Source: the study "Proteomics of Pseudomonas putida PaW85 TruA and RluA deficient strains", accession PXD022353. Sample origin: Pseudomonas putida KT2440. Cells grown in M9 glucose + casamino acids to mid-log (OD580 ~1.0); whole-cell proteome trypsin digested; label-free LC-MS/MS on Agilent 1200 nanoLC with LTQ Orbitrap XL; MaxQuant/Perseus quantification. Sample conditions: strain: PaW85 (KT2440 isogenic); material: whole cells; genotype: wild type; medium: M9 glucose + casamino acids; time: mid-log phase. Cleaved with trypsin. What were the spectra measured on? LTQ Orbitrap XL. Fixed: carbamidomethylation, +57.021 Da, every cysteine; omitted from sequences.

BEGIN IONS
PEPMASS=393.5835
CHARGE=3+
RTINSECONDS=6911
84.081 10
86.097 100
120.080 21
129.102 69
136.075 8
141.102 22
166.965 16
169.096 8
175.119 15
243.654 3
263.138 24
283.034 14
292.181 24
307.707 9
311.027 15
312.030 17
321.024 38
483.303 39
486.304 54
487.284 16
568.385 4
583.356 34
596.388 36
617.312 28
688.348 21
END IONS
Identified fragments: 175.119 [y1], 486.304 [y4], 243.654 [y4^2], 583.356 [y5], 292.181 [y5^2], 483.303 [b4], 596.388 [b5], 86.097 [imm. L/I]
Peptide call: NRIVLPPLTR
Certainty: 90%
Formula: C53H95N17O13
Precursor mass error: -0.7 ppm
Intensity explained: 48%
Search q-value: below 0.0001
Protein: NADH-dependent flavin oxidoreductase, Oye family (PP_2486, Q88K07)
Observed mass: 1177.729 Da
Residues the ladder does not order: N1-V4, P7-T9